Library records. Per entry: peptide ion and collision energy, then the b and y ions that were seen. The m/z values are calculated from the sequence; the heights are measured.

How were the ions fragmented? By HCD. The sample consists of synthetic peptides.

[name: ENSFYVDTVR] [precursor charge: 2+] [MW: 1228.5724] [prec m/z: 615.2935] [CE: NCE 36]
175.119 [29] [y1]; 244.093 [14] [b2]; 274.187 [5] [y2]; 331.125 [9] [b3]; 375.235 [47] [y3]
490.262 [41] [y4]; 589.330 [63] [y5]; 752.394 [100] [y6]; 899.462 [31] [y7]; 986.494 [34] [y8]

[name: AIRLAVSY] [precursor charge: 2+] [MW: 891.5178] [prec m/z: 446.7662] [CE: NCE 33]
182.081 [100] [y1]; 185.128 [4] [b2]; 263.179 [2] [b5++]; 269.113 [57] [y2]; 341.230 [15] [b3]
356.229 [2] [b7++]; 454.314 [7] [b4]; 525.351 [61] [b5]; 624.419 [74] [b6]; 708.404 [7] [y6]
711.451 [39] [b7]

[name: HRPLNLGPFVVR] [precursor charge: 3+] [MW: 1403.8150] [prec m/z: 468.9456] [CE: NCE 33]
175.119 [28] [y1]; 252.656 [9] [b4++]; 274.187 [10] [y2]; 294.167 [18] [b2]; 309.192 [52] [y5++]
309.677 [76] [b5++]; 337.703 [6] [y6++]; 366.219 [29] [b6++]; 373.256 [23] [y3]; 394.730 [41] [b7++]
443.256 [5] [b8++]; 504.304 [12] [b4]; 516.791 [5] [b9++]; 520.324 [52] [y4]; 617.377 [100] [y5]
618.347 [95] [b5]; 634.385 [9] [y11++]; 674.398 [75] [y6]; 731.431 [7] [b6]; 787.482 [11] [y7]
788.453 [27] [b7]; 901.525 [5] [y8]

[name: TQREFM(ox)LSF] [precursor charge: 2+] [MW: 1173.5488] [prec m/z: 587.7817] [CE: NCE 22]
166.086 [25] [y1]; 230.114 [6] [b2]; 253.118 [59] [y2]; 366.202 [11] [y3]; 386.215 [5] [b3]
405.184 [27] [b6++]; 461.726 [43] [b7++]; 505.242 [100] [b8++]; 513.238 [7] [y4]; 515.257 [4] [b4]
660.306 [1] [y5]; 662.326 [11] [b5]; 809.361 [40] [b6]; 922.445 [67] [b7]; 945.450 [11] [y7]
1009.477 [27] [b8]

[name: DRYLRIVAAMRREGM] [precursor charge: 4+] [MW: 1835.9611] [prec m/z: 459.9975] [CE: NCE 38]
150.058 [53] [y1]; 207.080 [12] [y2]; 272.135 [45] [b2]; 352.696 [74] [b5++]; 397.222 [9] [b10+++]
409.238 [29] [b6++]; 430.569 [9] [y11+++]; 435.199 [41] [b3]; 449.256 [22] [b11+++]; 458.772 [38] [b7++]
461.223 [78] [y8++]; 468.264 [35] [y12+++]; 492.223 [14] [y4]; 494.290 [80] [b8++]; 510.758 [94] [y9++]
522.618 [100] [y13+++]; 529.809 [59] [b9++]; 544.303 [17] [b13+++]; 548.283 [58] [b4]; 563.311 [82] [b14+++]
567.300 [86] [y10++]; 595.329 [15] [b10++]

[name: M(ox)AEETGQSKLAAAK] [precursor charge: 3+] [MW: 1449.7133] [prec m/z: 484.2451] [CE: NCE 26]
147.113 [12] [y1]; 218.150 [6] [y2]; 219.080 [25] [b2]; 289.187 [4] [y3]; 344.721 [6] [y7++]
348.122 [10] [b3]; 360.224 [8] [y4]; 408.751 [2] [y8++]; 437.261 [29] [y9++]; 473.308 [13] [y5]
477.165 [2] [b4]; 487.785 [40] [y10++]; 552.306 [50] [y11++]; 601.403 [4] [y6]; 616.828 [100] [y12++]
652.346 [52] [y13++]; 688.435 [10] [y7]; 873.515 [4] [y9]; 974.563 [4] [y10]

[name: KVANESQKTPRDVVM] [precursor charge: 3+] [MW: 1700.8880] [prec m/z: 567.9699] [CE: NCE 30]
150.058 [69] [y1]; 228.171 [11] [b2]; 249.127 [14] [y2]; 473.263 [6] [y8++]; 493.767 [11] [b9++]
542.293 [9] [b5]; 580.808 [9] [y10++]; 629.325 [9] [b6]; 677.857 [17] [b12++]; 702.351 [11] [y12++]
716.376 [66] [y6]; 727.392 [60] [b13++]; 737.870 [100] [y13++]; 757.384 [17] [b7]; 776.926 [94] [b14++]
787.404 [69] [y14++]; 817.424 [37] [y7]; 885.479 [9] [b8]; 945.519 [14] [y8]

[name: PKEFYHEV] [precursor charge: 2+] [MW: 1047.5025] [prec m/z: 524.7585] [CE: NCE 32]
118.086 [8] [y1]; 226.155 [69] [b2]; 247.129 [9] [y2]; 355.198 [29] [b3]; 384.188 [94] [y3]
401.698 [72] [b6++]; 466.219 [69] [b7++]; 476.232 [46] [y7++]; 502.266 [9] [b4]; 547.251 [31] [y4]
665.329 [12] [b5]; 694.320 [33] [y5]; 802.388 [38] [b6]; 823.362 [100] [y6]; 931.431 [8] [b7]
951.457 [83] [y7]

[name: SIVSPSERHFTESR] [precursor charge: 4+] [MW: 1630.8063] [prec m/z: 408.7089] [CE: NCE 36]
175.119 [33] [y1]; 201.123 [21] [b2]; 246.624 [1] [y4++]; 262.151 [70] [y2]; 388.688 [7] [y6++]
391.194 [11] [y3]; 415.871 [23] [y10+++]; 444.881 [3] [y11+++]; 466.738 [17] [y7++]; 492.241 [26] [y4]
531.260 [12] [y8++]; 574.776 [100] [y9++]; 623.302 [94] [y10++]; 639.310 [26] [y5]; 666.818 [36] [y11++]
716.352 [2] [y12++]; 776.369 [26] [y6]

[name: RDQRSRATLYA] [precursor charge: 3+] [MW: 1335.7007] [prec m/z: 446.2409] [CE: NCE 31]
253.118 [7] [y2]; 272.135 [67] [b2]; 278.651 [1] [b4++]; 533.294 [100] [y9++]; 542.802 [6] [b9++]
624.334 [2] [b10++]

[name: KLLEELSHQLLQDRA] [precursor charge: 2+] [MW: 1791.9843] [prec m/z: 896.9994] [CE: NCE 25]
246.156 [43] [y2]; 355.270 [13] [b3]; 361.183 [13] [y3]; 484.313 [13] [b4]; 489.242 [30] [y4]
602.326 [22] [y5]; 613.356 [22] [b5]; 715.410 [26] [y6]; 719.868 [9] [y12++]; 726.440 [35] [b6]
776.410 [100] [y13++]; 813.472 [22] [b7]; 832.952 [57] [y14++]; 843.468 [35] [y7]; 852.476 [43] [b14++]
950.531 [22] [b8]; 980.527 [43] [y8]; 1067.559 [43] [y9]; 1078.589 [17] [b9]; 1180.643 [17] [y10]
1191.673 [13] [b10]; 1304.757 [13] [b11]; 1309.686 [17] [y11]; 1438.729 [9] [y12]